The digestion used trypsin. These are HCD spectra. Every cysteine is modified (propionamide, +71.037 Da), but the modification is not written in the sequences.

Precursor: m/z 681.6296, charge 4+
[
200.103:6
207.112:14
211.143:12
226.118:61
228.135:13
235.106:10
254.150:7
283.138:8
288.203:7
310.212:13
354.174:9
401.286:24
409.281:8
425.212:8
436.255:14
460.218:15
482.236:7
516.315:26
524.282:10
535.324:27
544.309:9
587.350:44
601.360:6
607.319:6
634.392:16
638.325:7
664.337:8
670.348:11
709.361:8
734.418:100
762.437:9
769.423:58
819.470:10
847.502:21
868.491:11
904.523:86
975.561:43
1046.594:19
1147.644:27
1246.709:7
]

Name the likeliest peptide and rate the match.
YAPQPLVVQGPGAGAAVTAAGIFADLIR - 0.99

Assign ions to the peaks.
288.203: y2+, 401.286: y3+, 516.315: y4+, 587.350: y5+, 734.418: y6+, 847.502: y7+, 904.523: y8+, 975.561: y9+, 1046.594: y10+, 1147.644: y11+, 1246.709: y12+, 235.106: b2+, 460.218: b4+, 670.348: b6+, 769.423: b7+, 868.491: b8+, 207.112: a2+, 200.103: int(AGA), 211.143: int(PL), 226.118: int(PQ), 228.135: int(VQ), 283.138: int(QGP), 310.212: int(PLV), 354.174: int(PGAGA), 409.281: int(PLVV), 425.212: int(PGAGAA), 436.255: int(PQPL), 535.324: int(PQPLV), 634.392: int(PQPLVV)

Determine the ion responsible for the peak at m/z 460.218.
The peak at m/z 460.218 is assigned to b4+, which represents the first 4 residues (YAPQ), charge 1+.

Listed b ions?
b2, b4, b6, b7 and b8.